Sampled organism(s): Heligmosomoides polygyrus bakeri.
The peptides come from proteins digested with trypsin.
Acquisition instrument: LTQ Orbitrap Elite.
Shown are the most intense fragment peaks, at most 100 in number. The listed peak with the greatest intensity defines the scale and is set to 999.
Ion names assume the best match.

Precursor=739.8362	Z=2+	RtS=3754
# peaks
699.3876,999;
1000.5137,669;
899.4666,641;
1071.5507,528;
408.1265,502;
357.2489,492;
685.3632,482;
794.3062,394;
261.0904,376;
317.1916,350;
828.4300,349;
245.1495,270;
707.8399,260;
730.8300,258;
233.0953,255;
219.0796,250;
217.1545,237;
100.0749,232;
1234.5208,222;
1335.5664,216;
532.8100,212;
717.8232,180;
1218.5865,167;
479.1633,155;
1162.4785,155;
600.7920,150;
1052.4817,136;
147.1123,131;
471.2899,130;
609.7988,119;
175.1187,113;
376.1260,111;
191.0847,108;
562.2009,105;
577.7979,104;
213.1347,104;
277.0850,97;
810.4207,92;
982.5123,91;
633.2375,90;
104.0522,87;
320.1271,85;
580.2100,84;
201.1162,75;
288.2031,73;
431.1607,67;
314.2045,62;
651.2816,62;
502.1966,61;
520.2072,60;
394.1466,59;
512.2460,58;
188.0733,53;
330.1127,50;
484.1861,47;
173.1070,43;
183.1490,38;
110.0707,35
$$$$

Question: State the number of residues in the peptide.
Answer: Residue count: 13.

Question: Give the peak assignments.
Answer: 147.11: y1, 357.25: y3, 471.29: y4, 699.39: y6, 828.43: y7, 899.47: y8, 1000.51: y9, 1071.55: y10, 1218.59: y11, 609.80: y11++, 261.09: b2, 408.13: b3, 479.16: b4, 580.21: b5, 810.42: y7-H2O, 982.51: y9-H2O, 577.80: y11-CH4SO++, 600.79: y11-H2O++, 562.20: b5-H2O, 633.24: b6-H2O, 233.10: a2, 707.84: parent-CH4SO++, 730.83: parent-H2O++, 191.08: M(+15.99)A-CO internal, 219.08: M(+15.99)A internal, 277.09: EM(+15.99) internal, 320.13: M(+15.99)AT internal, 104.05: imm M

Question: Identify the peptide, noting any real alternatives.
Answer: MEM(+15.99)ATAEPMNPIK
Estimated confidence: firm, 99%
Next best: n/a

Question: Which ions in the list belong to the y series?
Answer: y1, y3, y4, y6, y7, y8, y9, y10 and y11.

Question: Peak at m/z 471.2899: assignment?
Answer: m/z 471.2899 is due to y4, that is, the last 4 residues (NPIK), charge 1+.

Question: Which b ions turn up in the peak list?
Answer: b2, b3, b4 and b5.